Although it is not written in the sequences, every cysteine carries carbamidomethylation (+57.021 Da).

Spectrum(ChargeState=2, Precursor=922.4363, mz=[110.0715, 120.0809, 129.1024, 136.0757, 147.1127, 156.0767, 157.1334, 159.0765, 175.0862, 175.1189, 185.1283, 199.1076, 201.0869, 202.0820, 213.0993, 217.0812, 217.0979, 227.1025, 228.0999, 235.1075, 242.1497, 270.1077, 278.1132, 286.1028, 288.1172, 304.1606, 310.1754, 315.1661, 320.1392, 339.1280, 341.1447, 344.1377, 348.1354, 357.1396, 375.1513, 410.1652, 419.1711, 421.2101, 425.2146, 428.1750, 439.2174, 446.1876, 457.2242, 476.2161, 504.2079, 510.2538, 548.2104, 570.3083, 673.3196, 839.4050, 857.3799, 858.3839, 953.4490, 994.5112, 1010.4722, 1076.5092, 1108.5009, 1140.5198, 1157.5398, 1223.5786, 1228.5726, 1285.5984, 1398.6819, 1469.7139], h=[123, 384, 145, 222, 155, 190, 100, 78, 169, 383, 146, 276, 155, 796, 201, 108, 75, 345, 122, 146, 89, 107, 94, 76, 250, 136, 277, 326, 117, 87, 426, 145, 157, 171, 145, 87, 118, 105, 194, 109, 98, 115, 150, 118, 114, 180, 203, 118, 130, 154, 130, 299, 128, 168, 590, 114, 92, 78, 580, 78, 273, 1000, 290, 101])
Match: ASSEALGAFGNGSMFIER
Reliability: 0.99
Elemental formula: C79H122N22O27S; Cleavages seen: 11 of 17; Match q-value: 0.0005; Observed mass: 1842.858 Da; Order not fixed by the main ion series: A1-S2, S3-E4, G12-I16
What each peak is: 1285.60 y12 | 1010.47 y9 | 1157.54 y10 | 120.08 F immonium | 175.12 y1 | 1398.68 y13 | 1228.57 y11 | 288.12 int. SEA | 357.14 b4-H2O | 839.41 y7 | 375.15 b4 | 304.16 y2 | 953.45 y8 | 228.10 b3-H2O | 446.19 b5 | 428.18 b5-H2O | 270.11 int. SEA-H2O | 1469.71 y14 | 242.15 int. ALG | 159.08 b2 | 1140.52 y10-NH3

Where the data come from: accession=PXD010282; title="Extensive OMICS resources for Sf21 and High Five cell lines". The study covers Spodoptera frugiperda and Trichoplusia ni. Experimental condition: strain: Sf21; material: cells; extract: tryptic peptides, high pH reversed-phase prefractionated; method: MaxQuant Andromeda peak list, HCD FTMS. The peptides result from digestion with trypsin. Fragment m/z values are singly charged equivalents where a charge could be assigned, and as recorded otherwise.